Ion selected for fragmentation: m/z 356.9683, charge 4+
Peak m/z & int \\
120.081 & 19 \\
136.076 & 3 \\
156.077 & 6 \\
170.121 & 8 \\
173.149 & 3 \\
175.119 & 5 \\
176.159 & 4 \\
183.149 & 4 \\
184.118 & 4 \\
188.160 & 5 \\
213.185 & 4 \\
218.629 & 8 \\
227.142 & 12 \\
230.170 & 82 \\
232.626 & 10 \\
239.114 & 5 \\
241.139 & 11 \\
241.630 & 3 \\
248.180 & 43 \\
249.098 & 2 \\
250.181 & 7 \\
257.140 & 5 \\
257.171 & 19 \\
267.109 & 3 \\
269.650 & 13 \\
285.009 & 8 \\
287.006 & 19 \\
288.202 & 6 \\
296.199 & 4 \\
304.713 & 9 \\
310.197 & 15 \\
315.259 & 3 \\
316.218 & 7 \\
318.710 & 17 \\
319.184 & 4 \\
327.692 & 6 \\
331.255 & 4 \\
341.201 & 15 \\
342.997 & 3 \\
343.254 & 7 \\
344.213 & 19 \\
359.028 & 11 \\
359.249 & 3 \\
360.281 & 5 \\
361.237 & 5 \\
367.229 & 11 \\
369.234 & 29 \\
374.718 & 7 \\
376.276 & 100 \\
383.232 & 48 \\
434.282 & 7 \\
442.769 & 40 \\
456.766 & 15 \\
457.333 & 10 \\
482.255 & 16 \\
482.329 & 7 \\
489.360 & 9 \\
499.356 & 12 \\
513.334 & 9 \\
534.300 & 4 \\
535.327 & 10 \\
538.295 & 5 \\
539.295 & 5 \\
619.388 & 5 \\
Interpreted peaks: 120.081 is imm(F); 230.170 is intact tag; 250.181 is b(2)^2+; 257.171 is y(2)^2+; 310.197 is b(3)-17^2+; 315.259 is a(1); 318.710 is b(3)^2+; 343.254 is b(1); 359.249 is y(1)-17; 374.718 is b(4)-17^2+; 376.276 is y(1); 383.232 is b(4)^2+; 456.766 is b(5)^2+; 482.329 is b(2)-17; 499.356 is b(2); 513.334 is y(2); 619.388 is b(3)-17
Peptide call: (tmt)-LRHEFHK(tmt)
Chance of being right: 99%
Mods: a TMT 6/10/11-plex tag on the N-terminus and a TMT 6/10/11-plex tag on K7
Theoretical neutral mass: 1423.8454 Da
Explained intensity: 46%
Bonds covered: 6 of 6
Protein: Interferon-induced GTP-binding protein Mx1 (MX1, P20591)
Position in protein: 407-413
Measured neutral mass: 1423.844 Da

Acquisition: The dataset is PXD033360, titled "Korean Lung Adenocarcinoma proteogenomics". Species sampled: Homo sapiens. The sample: material: lung tissue; clinical group: never-smoker lung adenocarcinoma without EGFR or ALK alteration; extract: tryptic peptides, high-pH reversed-phase fraction, global proteome; fraction: 10. Digestion enzyme: trypsin. Fragment spectra were generated by HCD and measured on Q Exactive.